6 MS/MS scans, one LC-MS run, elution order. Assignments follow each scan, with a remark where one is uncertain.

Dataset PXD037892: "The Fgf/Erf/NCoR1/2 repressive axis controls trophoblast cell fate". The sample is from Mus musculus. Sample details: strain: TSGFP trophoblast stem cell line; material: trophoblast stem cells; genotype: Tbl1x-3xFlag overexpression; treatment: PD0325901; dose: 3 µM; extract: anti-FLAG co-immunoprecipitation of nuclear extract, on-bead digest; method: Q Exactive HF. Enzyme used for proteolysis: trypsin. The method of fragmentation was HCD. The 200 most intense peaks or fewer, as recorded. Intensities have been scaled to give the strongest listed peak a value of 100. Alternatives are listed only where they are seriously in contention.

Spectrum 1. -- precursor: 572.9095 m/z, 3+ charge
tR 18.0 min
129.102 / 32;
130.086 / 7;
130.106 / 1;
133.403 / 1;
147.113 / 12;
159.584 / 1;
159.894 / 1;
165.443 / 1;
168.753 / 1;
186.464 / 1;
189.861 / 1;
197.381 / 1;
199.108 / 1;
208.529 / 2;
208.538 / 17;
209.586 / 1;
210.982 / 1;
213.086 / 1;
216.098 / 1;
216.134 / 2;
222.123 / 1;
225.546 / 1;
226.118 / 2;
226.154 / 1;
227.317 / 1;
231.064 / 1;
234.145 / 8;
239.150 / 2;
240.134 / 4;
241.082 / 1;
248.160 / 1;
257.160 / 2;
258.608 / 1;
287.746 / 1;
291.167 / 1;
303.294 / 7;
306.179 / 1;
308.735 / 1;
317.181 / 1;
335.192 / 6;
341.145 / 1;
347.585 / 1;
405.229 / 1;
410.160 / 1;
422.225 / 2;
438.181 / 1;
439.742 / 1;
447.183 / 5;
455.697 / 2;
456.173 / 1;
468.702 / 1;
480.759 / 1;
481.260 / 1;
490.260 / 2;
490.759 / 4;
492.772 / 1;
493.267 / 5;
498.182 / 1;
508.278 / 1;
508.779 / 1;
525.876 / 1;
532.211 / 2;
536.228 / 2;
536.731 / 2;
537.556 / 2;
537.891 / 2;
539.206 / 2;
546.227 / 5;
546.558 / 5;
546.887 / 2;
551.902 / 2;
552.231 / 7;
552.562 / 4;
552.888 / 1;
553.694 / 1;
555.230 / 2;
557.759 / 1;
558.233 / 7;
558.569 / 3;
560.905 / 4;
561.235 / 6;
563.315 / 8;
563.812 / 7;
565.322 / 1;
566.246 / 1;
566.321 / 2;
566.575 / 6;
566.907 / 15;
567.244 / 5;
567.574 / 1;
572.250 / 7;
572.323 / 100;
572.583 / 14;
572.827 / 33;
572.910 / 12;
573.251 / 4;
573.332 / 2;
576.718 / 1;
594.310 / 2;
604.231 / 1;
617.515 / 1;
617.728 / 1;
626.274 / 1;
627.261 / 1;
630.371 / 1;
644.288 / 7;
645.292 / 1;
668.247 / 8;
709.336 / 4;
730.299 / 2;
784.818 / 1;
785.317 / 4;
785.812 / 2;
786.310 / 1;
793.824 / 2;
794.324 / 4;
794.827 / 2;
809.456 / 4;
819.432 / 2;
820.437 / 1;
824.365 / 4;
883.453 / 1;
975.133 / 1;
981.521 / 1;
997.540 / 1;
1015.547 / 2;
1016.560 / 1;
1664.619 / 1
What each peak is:
* 147.113 = y(1)
* 234.145 = y(2)
* 335.192 = y(3)
* 422.225 = y(4)
* 493.267 = y(5)
* 594.310 = y(6)
* 709.336 = y(7)
* 824.365 = y(8)
* 257.160 = b(2)
* 410.160 = b(3)
* 539.206 = b(4)
* 668.247 = b(5)
* 447.183 = b(7)^2
* 129.102 = y(1)-H2O
* 130.086 = y(1)-NH3
* 216.134 = y(2)-H2O
* 317.181 = y(3)-H2O
* 159.584 = y(3)-NH3^2
* 239.150 = b(2)-H2O
* 240.134 = b(2)-NH3
* 438.181 = b(7)-H2O^2
* 553.694 = b(9)-NH3^2
* 566.907 = prec-H2O^3
* 572.910 = prec^3
* 341.145 = int PQD
* 456.173 = int PQDD
* 130.106 = y(1)-H2O 13C
* 567.244 = prec-H2O^3 13C
* 567.574 = prec-H2O^3 13C2
Candidate: KQEEEPQDDTASTSK + an aluminium ion in place of three protons (+23.958 Da) (site open) [90%]

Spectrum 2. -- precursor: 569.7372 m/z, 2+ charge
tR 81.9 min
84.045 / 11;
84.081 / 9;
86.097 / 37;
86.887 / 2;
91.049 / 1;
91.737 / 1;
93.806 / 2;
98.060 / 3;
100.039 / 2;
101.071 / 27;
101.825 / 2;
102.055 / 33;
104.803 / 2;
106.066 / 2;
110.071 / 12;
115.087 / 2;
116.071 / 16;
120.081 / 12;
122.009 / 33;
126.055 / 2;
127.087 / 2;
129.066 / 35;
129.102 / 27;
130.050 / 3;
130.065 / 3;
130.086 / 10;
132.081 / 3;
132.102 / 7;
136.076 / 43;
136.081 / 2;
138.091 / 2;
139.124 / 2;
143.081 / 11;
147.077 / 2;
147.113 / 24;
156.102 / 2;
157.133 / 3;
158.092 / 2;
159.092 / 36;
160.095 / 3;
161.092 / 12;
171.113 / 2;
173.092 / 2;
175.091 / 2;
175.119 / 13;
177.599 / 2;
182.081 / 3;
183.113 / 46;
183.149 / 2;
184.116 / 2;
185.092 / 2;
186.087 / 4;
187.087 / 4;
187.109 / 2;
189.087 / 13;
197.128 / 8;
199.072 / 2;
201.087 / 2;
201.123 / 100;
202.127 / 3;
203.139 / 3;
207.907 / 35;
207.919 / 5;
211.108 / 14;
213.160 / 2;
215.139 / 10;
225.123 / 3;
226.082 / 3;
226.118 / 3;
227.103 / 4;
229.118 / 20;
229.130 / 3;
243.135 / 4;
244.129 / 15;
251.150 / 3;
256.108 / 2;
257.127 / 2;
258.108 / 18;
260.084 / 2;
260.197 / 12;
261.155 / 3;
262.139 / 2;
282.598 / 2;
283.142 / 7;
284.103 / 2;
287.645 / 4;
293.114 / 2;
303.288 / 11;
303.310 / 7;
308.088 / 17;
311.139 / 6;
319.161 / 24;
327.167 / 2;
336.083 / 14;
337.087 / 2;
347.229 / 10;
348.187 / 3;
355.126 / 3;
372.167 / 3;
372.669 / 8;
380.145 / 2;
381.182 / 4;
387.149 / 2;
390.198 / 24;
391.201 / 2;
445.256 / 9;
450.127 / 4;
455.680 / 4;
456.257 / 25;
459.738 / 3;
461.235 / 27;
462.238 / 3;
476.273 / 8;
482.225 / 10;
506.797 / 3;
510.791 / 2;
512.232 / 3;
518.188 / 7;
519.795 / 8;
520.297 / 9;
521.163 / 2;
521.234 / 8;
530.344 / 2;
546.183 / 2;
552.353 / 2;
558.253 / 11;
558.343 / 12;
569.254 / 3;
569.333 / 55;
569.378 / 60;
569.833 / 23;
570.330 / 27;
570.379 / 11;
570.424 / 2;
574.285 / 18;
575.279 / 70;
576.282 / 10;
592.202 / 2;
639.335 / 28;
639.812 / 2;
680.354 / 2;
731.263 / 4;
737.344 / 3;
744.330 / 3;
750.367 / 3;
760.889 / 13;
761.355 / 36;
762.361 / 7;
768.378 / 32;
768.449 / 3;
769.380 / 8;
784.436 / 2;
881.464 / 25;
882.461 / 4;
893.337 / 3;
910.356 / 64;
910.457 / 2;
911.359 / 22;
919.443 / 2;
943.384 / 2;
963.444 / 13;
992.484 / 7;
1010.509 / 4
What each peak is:
* 147.113 = y(1)
* 262.139 = y(2)
* 319.161 = y(3)
* 390.198 = y(4)
* 461.235 = y(5)
* 575.279 = y(6)
* 761.355 = y(7)
* 381.182 = y(7)^2
* 910.356 = y(8)
* 455.680 = y(8)^2
* 229.118 = b(2)
* 129.102 = y(1)-H2O
* 130.086 = y(1)-NH3
* 244.129 = y(2)-H2O
* 558.253 = y(6)-NH3
* 744.330 = y(7)-NH3
* 372.669 = y(7)-NH3^2
* 211.108 = b(2)-H2O
* 546.183 = b(4)-H2O
* 731.263 = b(6)-H2O
* 102.055 = a(1)
* 201.123 = a(2)
* 372.167 = int WNA
* 450.127 = int C[+45.9877]WN
* 521.163 = int C[+45.9877]WNA
* 84.045 = E-H2O immonium
* 84.081 = K-NH3 immonium
* 159.092 = W immonium
* 160.095 = W immonium 13C
* 202.127 = a(2) 13C
* 391.201 = y(4) 13C
* 462.238 = y(5) 13C
* 576.282 = y(6) 13C
* 762.361 = y(7) 13C
* 911.359 = y(8) 13C
Candidate: EVC[+45.9877]WNAAGDK [99%]
Specificity: one end was not made by the enzyme; Stretches of unproven order: E1-V2

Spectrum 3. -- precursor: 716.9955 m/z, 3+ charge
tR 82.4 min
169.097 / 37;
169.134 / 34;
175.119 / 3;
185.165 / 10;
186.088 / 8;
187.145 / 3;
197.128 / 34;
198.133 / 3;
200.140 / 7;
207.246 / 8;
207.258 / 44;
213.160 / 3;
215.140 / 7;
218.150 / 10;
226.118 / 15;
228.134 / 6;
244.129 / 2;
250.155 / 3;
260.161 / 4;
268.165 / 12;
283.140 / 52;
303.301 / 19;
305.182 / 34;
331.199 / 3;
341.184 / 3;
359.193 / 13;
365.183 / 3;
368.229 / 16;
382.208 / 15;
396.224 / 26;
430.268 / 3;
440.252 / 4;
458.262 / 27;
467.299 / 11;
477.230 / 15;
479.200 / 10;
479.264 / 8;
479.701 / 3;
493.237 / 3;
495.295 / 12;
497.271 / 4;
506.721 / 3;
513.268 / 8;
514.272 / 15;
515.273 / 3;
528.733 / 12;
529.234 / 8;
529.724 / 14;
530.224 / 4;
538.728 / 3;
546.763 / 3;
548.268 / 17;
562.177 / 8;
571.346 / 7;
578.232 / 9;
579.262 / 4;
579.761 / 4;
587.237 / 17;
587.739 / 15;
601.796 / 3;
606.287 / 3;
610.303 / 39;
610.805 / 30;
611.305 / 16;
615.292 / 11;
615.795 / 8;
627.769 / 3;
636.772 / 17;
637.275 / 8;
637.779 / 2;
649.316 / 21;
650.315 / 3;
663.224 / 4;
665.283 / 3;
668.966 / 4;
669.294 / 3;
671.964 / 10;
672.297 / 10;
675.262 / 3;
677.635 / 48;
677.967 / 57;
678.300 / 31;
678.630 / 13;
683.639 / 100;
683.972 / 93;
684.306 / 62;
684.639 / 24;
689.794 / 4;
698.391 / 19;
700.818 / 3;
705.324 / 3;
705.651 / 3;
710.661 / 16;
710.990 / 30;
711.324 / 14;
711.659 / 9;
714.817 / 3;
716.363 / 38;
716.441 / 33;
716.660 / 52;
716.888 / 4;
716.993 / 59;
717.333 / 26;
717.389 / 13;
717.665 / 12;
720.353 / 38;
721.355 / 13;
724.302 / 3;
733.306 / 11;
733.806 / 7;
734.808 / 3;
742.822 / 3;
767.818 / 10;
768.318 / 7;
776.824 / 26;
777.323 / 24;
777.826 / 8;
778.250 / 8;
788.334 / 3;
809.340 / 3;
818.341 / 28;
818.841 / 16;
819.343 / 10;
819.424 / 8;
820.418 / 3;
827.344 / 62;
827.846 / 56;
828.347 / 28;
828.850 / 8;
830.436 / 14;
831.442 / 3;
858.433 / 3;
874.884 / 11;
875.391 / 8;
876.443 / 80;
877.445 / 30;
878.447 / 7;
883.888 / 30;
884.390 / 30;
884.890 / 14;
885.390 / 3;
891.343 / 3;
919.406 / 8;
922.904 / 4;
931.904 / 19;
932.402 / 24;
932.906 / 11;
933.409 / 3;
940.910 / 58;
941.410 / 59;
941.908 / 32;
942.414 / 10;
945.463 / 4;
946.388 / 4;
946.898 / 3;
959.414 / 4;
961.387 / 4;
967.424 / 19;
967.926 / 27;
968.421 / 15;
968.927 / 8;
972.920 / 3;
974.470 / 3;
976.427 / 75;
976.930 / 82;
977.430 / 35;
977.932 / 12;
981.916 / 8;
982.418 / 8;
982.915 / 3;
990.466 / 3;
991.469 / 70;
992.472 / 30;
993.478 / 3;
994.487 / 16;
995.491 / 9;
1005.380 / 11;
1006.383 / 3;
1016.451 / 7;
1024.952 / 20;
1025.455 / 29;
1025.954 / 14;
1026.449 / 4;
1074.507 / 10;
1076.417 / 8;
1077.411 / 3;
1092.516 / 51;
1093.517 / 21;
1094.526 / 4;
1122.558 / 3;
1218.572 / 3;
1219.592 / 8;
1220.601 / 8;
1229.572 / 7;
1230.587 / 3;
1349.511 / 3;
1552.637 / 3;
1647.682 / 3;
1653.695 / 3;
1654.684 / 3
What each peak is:
* 218.150 = y(2)
* 305.182 = y(3)
* 477.230 = y(5)
* 548.268 = y(6)
* 649.316 = y(7)
* 720.353 = y(8)
* 819.424 = y(9)
* 876.443 = y(10)
* 1025.455 = y(21)^2
* 683.972 = y(21)^3
* 197.128 = b(2)
* 268.165 = b(3)
* 382.208 = b(4)
* 495.295 = b(5)
* 922.904 = b(19)^2
* 200.140 = y(2)-H2O
* 858.433 = y(10)-H2O
* 1074.507 = y(12)-NH3
* 606.287 = y(13)-NH3^2
* 932.402 = y(19)-H2O^2
* 967.926 = y(20)-H2O^2
* 1016.451 = y(21)-H2O^2
* 250.155 = b(3)-H2O
* 365.183 = b(4)-NH3
* 169.134 = a(2)
* 467.299 = a(5)
* 710.990 = prec-H2O^3
* 226.118 = int ATA-H2O
* 228.134 = int GVA
* 244.129 = int ATA
* 283.140 = int PAN
* 396.224 = int PANL
* 497.271 = int PANLT
* 198.133 = b(2) 13C
* 650.315 = y(7) 13C
* 684.306 = y(21)^3 13C
* 684.639 = y(21)^3 13C2
* 711.324 = prec-H2O^3 13C
* 711.659 = prec-H2O^3 13C2
* 721.355 = y(8) 13C
* 877.445 = y(10) 13C
* 878.447 = y(10) 13C2
* 932.906 = y(19)-H2O^2 13C
* 933.409 = y(19)-H2O^2 13C2
* 968.421 = y(20)-H2O^2 13C
* 968.927 = y(20)-H2O^2 13C2
* 1025.954 = y(21)^2 13C
* 1026.449 = y(21)^2 13C2
Candidate: VPANLTSSC[+47.9847]HTNGVATAGDSAK [80%]

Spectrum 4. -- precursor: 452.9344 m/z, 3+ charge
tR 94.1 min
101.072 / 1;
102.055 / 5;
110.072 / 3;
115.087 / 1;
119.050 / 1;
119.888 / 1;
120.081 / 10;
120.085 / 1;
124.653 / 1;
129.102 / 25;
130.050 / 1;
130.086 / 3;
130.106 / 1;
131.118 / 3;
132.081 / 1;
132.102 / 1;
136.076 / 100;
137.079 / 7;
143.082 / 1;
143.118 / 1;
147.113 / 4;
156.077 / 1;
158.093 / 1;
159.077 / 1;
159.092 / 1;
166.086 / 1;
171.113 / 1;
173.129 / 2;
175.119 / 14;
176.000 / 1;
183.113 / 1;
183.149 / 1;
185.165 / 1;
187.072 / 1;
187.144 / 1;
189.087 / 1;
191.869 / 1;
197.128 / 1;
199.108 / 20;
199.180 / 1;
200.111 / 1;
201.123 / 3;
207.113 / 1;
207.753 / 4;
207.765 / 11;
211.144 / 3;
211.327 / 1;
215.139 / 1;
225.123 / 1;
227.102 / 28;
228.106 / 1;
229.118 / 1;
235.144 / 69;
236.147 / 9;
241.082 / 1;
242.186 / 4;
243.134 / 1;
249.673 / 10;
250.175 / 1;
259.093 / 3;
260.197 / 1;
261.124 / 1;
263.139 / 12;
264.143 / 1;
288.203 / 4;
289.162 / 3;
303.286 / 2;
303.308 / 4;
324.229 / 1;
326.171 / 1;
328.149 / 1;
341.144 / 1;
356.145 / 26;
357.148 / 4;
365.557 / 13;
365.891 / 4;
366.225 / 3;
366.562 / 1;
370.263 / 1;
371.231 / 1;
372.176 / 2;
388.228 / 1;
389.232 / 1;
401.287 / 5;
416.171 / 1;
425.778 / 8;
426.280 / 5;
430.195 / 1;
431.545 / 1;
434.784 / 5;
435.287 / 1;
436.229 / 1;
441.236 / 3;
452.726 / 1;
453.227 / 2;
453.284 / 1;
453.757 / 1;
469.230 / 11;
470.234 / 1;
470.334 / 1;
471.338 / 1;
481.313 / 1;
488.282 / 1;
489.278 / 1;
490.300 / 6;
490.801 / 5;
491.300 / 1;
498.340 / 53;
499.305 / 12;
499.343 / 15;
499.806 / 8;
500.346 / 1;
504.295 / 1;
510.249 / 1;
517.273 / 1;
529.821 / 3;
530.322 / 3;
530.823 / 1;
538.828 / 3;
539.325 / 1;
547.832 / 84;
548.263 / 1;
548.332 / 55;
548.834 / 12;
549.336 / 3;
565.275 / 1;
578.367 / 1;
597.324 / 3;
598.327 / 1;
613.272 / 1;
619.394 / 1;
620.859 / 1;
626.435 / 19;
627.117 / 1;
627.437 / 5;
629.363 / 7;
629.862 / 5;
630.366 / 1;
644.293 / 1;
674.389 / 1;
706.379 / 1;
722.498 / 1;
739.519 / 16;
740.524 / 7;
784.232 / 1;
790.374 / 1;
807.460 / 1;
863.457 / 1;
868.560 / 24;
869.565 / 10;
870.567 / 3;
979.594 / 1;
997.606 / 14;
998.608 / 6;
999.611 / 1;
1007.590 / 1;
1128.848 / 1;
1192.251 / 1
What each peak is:
* 175.119 = y(1)
* 288.203 = y(2)
* 401.287 = y(3)
* 498.340 = y(4)
* 249.673 = y(4)^2
* 626.435 = y(5)
* 739.519 = y(6)
* 370.263 = y(6)^2
* 868.560 = y(7)
* 434.784 = y(7)^2
* 997.606 = y(8)
* 499.305 = y(8)^2
* 547.832 = y(9)^2
* 365.557 = y(9)^3
* 629.363 = y(10)^2
* 263.139 = b(2)
* 158.093 = y(1)-NH3
* 481.313 = y(4)-NH3
* 722.498 = y(6)-NH3
* 425.778 = y(7)-H2O^2
* 979.594 = y(8)-H2O
* 490.300 = y(8)-H2O^2
* 538.828 = y(9)-H2O^2
* 235.144 = a(2)
* 183.149 = int PI-CO
* 199.108 = int PE-CO
* 211.144 = int PI
* 215.139 = int EL-CO
* 225.123 = int EL-H2O
* 227.102 = int PE
* 241.082 = int EE-H2O
* 242.186 = int LK
* 243.134 = int EL
* 259.093 = int EE
* 261.124 = int YP
* 324.229 = int PIL
* 356.145 = int PEE
* 371.231 = int ELK
* 372.176 = int EEL
* 469.230 = int PEEL
* 597.324 = int PEELK
* 102.055 = E immonium
* 136.076 = Y immonium
* 137.079 = Y immonium 13C
* 200.111 = int PE-CO 13C
* 228.106 = int PE 13C
* 236.147 = a(2) 13C
* 250.175 = y(4)^2 13C
* 264.143 = b(2) 13C
* 357.148 = int PEE 13C
* 365.891 = y(9)^3 13C
* 366.225 = y(9)^3 13C2
* 366.562 = y(9)^3 13C3
* 426.280 = y(7)-H2O^2 13C
* 435.287 = y(7)^2 13C
* 470.234 = int PEEL 13C
* 490.801 = y(8)-H2O^2 13C
* 491.300 = y(8)-H2O^2 13C2
* 499.343 = y(4) 13C
* 499.806 = y(8)^2 13C
* 500.346 = y(4) 13C2
* 539.325 = y(9)-H2O^2 13C
* 548.332 = y(9)^2 13C
* 548.834 = y(9)^2 13C2
* 549.336 = y(9)^2 13C3
* 598.327 = int PEELK 13C
* 627.437 = y(5) 13C
* 629.862 = y(10)^2 13C
* 630.366 = y(10)^2 13C2
* 740.524 = y(6) 13C
* 869.565 = y(7) 13C
* 870.567 = y(7) 13C2
* 998.608 = y(8) 13C
* 999.611 = y(8) 13C2
Candidate: VYPEELKPILR [99%]
Specificity: one end was not made by the enzyme; Stretches of unproven order: none

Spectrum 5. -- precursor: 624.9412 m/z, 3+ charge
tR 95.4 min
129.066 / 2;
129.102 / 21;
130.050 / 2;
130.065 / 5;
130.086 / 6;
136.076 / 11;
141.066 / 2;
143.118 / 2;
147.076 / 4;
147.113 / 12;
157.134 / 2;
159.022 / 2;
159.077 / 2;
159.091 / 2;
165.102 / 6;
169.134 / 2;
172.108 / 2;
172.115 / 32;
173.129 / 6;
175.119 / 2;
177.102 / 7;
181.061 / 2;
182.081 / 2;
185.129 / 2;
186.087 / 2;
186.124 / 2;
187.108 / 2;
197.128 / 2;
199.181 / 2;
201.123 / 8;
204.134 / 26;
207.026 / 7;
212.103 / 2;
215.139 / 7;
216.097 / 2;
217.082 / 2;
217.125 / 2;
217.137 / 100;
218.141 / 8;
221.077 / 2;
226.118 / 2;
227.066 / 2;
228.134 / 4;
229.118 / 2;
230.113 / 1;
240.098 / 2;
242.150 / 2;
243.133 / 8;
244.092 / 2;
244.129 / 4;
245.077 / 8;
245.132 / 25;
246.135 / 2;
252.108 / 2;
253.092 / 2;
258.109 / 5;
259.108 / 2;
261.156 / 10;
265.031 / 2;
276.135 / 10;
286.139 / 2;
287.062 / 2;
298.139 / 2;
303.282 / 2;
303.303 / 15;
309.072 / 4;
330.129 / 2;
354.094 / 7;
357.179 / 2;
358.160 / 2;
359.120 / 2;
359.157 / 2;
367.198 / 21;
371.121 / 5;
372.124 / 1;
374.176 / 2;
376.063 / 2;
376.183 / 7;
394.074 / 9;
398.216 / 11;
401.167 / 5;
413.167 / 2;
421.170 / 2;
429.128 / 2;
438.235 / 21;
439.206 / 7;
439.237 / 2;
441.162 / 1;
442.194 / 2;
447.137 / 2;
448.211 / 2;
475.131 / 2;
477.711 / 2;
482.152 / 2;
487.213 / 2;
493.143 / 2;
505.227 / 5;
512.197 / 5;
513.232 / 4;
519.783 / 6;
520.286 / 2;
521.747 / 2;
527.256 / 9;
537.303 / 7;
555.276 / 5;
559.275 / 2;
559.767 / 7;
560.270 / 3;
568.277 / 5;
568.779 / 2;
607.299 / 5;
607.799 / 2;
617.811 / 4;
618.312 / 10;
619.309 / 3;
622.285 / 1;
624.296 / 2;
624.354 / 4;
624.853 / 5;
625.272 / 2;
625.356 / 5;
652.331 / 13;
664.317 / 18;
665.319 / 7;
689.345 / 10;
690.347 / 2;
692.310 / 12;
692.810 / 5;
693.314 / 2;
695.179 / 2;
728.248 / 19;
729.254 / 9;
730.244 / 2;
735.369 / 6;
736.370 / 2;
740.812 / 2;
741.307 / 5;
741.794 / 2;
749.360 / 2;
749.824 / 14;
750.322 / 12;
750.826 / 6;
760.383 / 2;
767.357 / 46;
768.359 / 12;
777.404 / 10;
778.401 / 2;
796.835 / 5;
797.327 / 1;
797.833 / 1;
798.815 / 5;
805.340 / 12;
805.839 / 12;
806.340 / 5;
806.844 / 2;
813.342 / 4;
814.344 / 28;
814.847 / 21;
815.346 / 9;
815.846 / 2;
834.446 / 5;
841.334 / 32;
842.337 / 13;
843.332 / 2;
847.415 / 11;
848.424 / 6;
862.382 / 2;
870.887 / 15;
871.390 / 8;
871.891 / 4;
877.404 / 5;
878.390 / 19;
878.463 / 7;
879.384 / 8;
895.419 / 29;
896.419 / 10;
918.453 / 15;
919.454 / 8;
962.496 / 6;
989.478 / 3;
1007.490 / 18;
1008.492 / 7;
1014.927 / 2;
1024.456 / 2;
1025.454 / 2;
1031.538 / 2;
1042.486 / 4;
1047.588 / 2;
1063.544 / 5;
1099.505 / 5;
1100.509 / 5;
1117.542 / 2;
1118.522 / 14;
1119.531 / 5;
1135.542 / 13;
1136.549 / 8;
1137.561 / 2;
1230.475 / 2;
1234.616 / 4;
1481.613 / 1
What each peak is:
* 147.113 = y(1)
* 261.156 = y(2)
* 398.216 = y(3)
* 527.256 = y(4)
* 664.317 = y(5)
* 777.404 = y(6)
* 1007.490 = y(8)
* 1135.542 = y(9)
* 568.277 = y(9)^2
* 1234.616 = y(10)
* 617.811 = y(10)^2
* 692.310 = y(11)^2
* 749.824 = y(12)^2
* 814.344 = y(13)^2
* 870.887 = y(14)^2
* 245.132 = b(2)
* 374.176 = b(3)
* 129.102 = y(1)-H2O
* 130.086 = y(1)-NH3
* 244.129 = y(2)-NH3
* 989.478 = y(8)-H2O
* 1117.542 = y(9)-H2O
* 1118.522 = y(9)-NH3
* 559.275 = y(9)-H2O^2
* 559.767 = y(9)-NH3^2
* 1481.613 = y(12)-NH3
* 740.812 = y(12)-H2O^2
* 741.307 = y(12)-NH3^2
* 805.340 = y(13)-H2O^2
* 862.382 = y(14)-NH3^2
* 797.327 = b(13)-H2O^2
* 217.137 = a(2)
* 357.179 = int VQE
* 358.160 = int LED
* 359.157 = int QET
* 376.063 = int EDC[+45.9877]-H2O
* 394.074 = int EDC[+45.9877]
* 493.143 = int EDC[+45.9877]V
* 218.141 = a(2) 13C
* 246.135 = b(2) 13C
* 560.270 = y(9)-NH3^2 13C
* 568.779 = y(9)^2 13C
* 618.312 = y(10)^2 13C
* 665.319 = y(5) 13C
* 692.810 = y(11)^2 13C
* 693.314 = y(11)^2 13C2
* 750.322 = y(12)^2 13C
* 750.826 = y(12)^2 13C2
* 778.401 = y(6) 13C
* 797.833 = b(13)-H2O^2 13C
* 805.839 = y(13)-H2O^2 13C
* 806.340 = y(13)-H2O^2 13C2
* 806.844 = y(13)-H2O^2 13C3
* 814.847 = y(13)^2 13C
* 815.346 = y(13)^2 13C2
* 815.846 = y(13)^2 13C3
* 871.390 = y(14)^2 13C
* 871.891 = y(14)^2 13C2
* 1008.492 = y(8) 13C
* 1119.531 = y(9)-NH3 13C
* 1136.549 = y(9) 13C
* 1137.561 = y(9) 13C2
Candidate: MLEDC[+45.9877]VQETIHEHNK at M+1 [99%]
Stretches of unproven order: E8-T9

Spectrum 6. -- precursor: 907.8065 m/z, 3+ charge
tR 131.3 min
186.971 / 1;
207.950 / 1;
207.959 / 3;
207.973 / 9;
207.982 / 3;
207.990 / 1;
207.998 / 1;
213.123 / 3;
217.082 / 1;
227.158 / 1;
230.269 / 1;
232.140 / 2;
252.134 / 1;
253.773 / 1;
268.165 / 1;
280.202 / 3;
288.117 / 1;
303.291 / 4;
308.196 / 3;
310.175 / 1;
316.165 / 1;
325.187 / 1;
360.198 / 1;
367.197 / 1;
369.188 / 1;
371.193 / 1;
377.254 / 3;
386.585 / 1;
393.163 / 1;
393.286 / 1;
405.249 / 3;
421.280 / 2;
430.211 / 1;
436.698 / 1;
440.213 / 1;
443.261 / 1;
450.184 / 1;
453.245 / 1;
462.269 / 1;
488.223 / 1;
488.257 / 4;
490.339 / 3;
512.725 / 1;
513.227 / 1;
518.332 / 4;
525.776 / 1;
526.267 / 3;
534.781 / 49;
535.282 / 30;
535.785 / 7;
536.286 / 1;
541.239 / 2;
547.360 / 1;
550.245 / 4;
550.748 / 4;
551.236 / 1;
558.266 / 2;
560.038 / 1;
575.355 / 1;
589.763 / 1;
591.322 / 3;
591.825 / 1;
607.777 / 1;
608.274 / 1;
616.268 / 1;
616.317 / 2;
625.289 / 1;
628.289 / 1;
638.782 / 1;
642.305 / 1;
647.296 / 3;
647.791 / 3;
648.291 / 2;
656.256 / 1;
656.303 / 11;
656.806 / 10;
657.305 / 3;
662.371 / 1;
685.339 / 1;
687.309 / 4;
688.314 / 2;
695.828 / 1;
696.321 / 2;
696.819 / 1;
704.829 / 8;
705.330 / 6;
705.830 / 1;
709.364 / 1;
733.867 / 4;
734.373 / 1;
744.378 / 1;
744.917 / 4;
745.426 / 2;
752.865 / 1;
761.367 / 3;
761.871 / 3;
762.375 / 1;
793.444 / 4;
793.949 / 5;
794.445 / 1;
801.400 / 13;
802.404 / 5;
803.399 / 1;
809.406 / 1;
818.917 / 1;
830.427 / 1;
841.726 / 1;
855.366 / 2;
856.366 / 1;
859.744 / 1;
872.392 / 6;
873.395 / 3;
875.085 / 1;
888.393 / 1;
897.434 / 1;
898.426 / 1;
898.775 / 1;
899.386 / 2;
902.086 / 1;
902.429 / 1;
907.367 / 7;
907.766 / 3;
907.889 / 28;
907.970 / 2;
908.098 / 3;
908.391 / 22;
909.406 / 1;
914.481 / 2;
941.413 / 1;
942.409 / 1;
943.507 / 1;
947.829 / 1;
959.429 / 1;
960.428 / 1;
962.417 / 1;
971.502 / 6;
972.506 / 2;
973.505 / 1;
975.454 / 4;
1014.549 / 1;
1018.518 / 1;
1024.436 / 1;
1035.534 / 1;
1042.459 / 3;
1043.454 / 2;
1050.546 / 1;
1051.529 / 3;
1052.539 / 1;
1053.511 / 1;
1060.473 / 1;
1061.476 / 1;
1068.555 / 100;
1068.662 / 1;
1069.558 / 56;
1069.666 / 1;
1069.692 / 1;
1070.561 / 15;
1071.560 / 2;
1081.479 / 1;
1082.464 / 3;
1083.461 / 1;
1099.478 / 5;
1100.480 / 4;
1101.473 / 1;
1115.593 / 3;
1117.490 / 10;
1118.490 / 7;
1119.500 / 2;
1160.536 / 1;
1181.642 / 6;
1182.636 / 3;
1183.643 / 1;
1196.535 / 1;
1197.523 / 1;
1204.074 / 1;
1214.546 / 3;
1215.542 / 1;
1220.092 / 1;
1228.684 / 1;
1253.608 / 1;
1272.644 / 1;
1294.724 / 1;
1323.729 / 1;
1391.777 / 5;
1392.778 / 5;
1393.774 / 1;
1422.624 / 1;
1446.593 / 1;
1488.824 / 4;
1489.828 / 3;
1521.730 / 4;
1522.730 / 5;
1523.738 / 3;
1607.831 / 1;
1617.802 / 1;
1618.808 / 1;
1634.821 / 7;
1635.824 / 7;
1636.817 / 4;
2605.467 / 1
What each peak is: -
Candidate: none found